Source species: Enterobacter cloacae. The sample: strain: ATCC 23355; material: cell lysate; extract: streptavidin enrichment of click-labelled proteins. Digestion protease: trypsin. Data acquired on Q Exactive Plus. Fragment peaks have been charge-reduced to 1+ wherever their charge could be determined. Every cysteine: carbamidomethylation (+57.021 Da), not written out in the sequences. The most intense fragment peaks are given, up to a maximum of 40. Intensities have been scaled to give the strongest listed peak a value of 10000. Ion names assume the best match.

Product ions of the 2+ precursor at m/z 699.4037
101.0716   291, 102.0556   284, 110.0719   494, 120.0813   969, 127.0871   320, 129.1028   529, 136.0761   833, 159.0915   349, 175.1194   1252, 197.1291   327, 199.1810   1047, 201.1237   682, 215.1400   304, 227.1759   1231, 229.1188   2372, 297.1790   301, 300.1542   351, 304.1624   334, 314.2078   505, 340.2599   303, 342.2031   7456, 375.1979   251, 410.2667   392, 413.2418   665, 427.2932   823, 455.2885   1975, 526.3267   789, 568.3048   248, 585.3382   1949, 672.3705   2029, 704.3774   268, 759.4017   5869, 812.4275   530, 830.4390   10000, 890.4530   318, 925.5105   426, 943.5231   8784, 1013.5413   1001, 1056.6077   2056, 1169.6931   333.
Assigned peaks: 175.1194 y1 | 304.1624 y2 | 375.1979 y3 | 585.3382 y5 | 672.3705 y6 | 759.4017 y7 | 830.4390 y8 | 943.5231 y9 | 1056.6077 y10 | 1169.6931 y11 | 229.1188 b2 | 342.2031 b3 | 455.2885 b4 | 568.3048 y5-NH3 | 812.4275 y8-H2O | 925.5105 y9-H2O | 201.1237 a2 | 314.2078 a3 | 427.2932 a4 | 199.1810 int LL-CO | 227.1759 int LL | 340.2599 int LLL | 102.0556 immonium E
Top hit: IDLLLASSPLAER, probability 99%
PTMs: none; Mass error: +0.2 ppm; Intensity explained: 86%; Cleavages seen: 10 of 12; Neutral mass: 1396.793 Da; Stretches of unproven order: I1-D2, P9-L10